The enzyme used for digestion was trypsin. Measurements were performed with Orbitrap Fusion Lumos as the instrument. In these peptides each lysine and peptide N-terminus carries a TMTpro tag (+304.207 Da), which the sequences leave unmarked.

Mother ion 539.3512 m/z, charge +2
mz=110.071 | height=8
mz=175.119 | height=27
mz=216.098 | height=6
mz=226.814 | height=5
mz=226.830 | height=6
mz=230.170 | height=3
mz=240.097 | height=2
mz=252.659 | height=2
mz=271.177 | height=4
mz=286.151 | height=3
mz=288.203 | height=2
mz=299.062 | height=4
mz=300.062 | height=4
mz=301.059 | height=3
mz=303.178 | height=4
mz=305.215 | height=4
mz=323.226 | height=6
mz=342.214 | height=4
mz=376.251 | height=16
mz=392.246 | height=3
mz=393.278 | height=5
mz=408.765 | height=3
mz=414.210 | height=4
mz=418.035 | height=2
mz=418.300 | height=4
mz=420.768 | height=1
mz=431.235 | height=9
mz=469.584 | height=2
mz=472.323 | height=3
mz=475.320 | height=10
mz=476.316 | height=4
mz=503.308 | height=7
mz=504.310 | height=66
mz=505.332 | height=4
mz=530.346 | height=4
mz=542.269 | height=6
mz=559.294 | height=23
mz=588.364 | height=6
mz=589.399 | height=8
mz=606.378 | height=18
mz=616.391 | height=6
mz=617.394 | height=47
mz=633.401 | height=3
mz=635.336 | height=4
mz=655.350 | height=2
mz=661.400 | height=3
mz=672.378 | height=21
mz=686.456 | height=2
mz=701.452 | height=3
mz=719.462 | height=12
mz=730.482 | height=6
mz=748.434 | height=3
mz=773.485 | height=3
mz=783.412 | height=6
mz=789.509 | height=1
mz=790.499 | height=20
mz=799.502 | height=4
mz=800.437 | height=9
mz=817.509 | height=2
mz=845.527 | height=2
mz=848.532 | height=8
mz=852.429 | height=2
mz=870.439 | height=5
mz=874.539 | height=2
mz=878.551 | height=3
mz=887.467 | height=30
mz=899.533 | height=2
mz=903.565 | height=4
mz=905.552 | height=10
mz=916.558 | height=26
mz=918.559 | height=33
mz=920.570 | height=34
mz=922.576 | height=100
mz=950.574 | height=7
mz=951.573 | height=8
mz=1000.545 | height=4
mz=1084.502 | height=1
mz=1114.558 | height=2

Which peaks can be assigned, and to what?
175.12 [y1]; 271.18 [y2-NH3]; 288.20 [y2]; 305.22 [whole tag]; 342.21 [y3-NH3]; 392.25 [b1]; 472.32 [y4]; 505.33 [b2]; 530.35 [prec-H2O++]; 588.36 [b3-H2O]; 606.38 [b3]; 686.46 [y6]; 701.45 [b4-H2O]; 719.46 [b4]; 790.50 [b5]

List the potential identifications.
SLTIAIR
ID confidence: 0.98
Further peaks fit a co-eluting peptide: AQLLSQIQQQR, charge 3, m/z 539.65; its peaks: 303.18 [y2]; 431.24 [y3]; 504.31 [b2]; 559.29 [y4]; 617.39 [b3]; 672.38 [y5]; 730.48 [b4]; 800.44 [y6]; 817.51 [b5]; 887.47 [y7]